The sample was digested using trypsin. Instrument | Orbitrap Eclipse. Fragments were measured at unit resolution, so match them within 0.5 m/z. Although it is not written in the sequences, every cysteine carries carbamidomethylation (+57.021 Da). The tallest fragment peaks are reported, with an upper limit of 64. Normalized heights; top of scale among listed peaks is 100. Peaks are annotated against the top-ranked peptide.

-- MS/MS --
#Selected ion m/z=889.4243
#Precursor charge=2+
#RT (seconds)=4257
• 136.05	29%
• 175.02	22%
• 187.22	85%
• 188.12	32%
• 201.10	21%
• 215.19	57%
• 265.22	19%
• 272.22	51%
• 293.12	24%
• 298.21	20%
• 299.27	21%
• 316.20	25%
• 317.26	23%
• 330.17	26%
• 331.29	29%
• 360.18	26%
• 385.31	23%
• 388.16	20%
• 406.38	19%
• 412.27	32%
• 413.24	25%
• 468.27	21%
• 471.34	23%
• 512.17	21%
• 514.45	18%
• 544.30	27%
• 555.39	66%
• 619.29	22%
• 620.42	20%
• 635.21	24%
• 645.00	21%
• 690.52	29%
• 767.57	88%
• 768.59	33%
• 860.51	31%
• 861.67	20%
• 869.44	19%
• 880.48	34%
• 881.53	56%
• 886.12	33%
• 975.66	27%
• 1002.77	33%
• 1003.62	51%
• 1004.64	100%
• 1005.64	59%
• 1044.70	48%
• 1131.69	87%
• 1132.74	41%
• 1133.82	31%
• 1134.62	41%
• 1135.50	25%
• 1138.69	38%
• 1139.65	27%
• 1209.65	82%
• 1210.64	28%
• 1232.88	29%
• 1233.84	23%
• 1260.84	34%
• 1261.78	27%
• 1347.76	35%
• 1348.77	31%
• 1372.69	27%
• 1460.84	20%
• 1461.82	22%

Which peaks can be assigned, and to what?
y2 +PR	272.22
y3 +L	385.31
y5 +GL	555.39
y7 +PD	767.57
y8 +N	881.53
y9 +Y	1044.70
y10 +S	1131.69
y11 +E	1260.84
y13 +AE	1460.84
b2 +SV	187.22
y12-NH3	1372.69
a6	619.29
a8	869.44
precursor-H2O(2+)	880.48
imm Y	136.05
y7+i	768.59
y10+i	1132.74
y11+i	1261.78
y13+i	1461.82

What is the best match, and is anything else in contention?
SVMAEESYNPDGLLPR
Est. probability: 99%

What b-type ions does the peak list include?
b2.

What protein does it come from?
Delta-aminolevulinic acid dehydratase (PBGS, S8F7E9), residues 404 to 419.